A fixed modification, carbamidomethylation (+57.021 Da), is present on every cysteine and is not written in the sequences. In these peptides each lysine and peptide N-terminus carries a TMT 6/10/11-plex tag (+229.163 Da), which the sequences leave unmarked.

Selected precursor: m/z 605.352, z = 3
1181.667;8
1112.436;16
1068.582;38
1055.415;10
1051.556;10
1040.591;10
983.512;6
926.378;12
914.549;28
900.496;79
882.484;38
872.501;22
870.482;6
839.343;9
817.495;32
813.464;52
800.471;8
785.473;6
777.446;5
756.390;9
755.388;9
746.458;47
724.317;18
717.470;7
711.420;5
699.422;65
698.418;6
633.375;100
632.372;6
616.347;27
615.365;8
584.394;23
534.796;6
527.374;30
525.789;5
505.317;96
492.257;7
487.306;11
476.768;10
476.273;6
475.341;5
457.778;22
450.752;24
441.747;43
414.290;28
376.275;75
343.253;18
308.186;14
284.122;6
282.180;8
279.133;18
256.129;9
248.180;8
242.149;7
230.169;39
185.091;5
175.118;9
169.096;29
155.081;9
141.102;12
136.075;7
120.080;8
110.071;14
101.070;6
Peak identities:
mz,ion
101.070,immonium Q
141.102,int(PA-28)
169.096,int(PA)
185.091,int(SP)
230.169,intact tag
242.149,int(LQ)
256.129,int(SPA)
282.180,int(PAL)
308.186,y3-18^2
343.253,b1
376.275,y1
414.290,b2
457.778,y6^2
487.306,y2-18
505.317,y2
527.374,b3
584.394,b4
615.365,y3-18
616.347,y3-17
633.375,y3
699.422,b5
746.458,y4
785.473,a6
800.471,y5-17
813.464,b6
817.495,y5
872.501,a7
882.484,b7-18
900.496,b7
914.549,y6
1040.591,a9
1051.556,b9-17
1068.582,b9
1181.667,b10
Putative peptide: LALGDNSPALQEK
Estimated probability: 99%
Share of listed intensity explained: 77%
Cleavages seen: 12 of 12
From protein: Aspartate aminotransferase (GOT1, A0ABI7YEG4)
Order not shown by the fragments: none

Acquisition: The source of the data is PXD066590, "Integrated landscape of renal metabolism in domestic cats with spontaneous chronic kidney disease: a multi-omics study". organism=Felis catus. Conditions of this sample: material: kidney cortex. Proteins were proteolysed with trypsin. The data come from Orbitrap Fusion Lumos.